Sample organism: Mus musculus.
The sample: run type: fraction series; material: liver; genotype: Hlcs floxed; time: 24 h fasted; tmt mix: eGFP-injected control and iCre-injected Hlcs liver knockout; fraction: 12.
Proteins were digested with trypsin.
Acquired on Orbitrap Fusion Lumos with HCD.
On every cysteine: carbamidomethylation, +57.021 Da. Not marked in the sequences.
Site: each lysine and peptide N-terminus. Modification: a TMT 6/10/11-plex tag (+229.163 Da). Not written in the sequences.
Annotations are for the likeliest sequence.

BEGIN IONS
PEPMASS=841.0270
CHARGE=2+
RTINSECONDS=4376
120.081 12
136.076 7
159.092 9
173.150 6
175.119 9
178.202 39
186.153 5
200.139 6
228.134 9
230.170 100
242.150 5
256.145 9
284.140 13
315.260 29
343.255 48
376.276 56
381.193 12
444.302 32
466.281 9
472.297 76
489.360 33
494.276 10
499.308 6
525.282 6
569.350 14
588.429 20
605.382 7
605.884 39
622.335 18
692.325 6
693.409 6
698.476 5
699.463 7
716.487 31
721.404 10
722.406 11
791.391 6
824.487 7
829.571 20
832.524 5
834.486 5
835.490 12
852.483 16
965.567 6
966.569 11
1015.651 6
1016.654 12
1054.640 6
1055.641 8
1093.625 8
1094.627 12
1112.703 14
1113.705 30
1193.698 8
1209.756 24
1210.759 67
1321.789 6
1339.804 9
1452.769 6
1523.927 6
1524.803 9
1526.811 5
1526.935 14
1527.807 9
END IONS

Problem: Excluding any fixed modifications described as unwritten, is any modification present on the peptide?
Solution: No reportable modification.

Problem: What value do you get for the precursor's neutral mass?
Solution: 1680.039 Da, i.e. (m/z − 1.00728) × 2.

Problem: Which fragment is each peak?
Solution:
y1 +K: 376.276
y2 +L: 489.360
y3 +V: 588.429
y4 +Q: 716.487
y5 +I: 829.571
y6 +W: 1015.651
y7 +P: 1112.703
y8 +P: 1209.756
y8++: 605.382
b1 +L: 343.255
b2 +E: 472.297
b3 +P: 569.350
b5 +PW: 852.483
b6 +I: 965.567
b7 +Q: 1093.625
y4-H2O: 698.476
y4-NH3: 699.463
a1: 315.260
a2: 444.302
a5: 824.487
int. QV-CO: 200.139
int. QV: 228.134
int. IQ: 242.150
int. PW-CO: 256.145
int. PW: 284.140
int. PPW: 381.193
int. PPWI: 494.276
int. PWIQ: 525.282
int. PPWIQ: 622.335
int. PPWIQV: 721.404
imm. W: 159.092
cleaved tag: 230.170

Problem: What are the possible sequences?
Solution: {"LEPPWIQVLK": "confident, 99%"}